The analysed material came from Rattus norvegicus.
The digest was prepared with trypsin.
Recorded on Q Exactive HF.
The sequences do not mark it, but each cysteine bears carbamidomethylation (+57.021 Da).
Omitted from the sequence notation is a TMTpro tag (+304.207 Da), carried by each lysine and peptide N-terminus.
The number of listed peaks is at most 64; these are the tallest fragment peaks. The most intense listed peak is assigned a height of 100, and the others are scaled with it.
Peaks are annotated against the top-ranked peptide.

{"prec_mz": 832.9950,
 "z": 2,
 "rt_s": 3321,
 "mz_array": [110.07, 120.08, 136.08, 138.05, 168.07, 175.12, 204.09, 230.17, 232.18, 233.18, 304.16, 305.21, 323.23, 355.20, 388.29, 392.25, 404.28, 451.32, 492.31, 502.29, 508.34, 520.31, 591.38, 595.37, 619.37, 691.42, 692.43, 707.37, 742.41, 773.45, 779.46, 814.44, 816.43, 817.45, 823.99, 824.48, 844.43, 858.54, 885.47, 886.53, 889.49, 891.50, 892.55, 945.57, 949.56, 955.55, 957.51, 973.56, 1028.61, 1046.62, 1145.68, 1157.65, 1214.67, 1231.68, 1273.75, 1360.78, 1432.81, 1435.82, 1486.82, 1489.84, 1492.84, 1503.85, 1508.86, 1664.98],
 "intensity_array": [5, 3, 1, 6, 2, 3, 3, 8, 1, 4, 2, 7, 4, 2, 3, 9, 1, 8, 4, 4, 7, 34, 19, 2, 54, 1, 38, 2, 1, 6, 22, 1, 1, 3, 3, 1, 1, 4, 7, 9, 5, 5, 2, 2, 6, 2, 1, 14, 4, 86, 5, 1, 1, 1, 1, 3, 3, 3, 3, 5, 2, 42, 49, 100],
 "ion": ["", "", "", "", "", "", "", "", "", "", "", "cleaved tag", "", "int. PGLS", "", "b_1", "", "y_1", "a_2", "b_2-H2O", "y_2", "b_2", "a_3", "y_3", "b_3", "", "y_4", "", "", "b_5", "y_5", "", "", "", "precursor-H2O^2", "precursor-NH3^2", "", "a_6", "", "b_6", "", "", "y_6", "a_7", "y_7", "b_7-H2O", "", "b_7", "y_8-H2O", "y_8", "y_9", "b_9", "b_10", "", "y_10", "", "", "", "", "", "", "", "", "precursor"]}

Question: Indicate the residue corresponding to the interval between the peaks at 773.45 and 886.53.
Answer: The gap is 113.08, which matches leucine or isoleucine (L/I), residue mass 113.08.

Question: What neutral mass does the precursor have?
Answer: A neutral mass of 1663.975 Da follows from (m/z − 1.00728) × 2.

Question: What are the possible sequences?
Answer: SQVPGLSPSGK, 99%

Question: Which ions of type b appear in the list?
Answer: b1, b2, b3, b5, b6, b7, b9 and b10.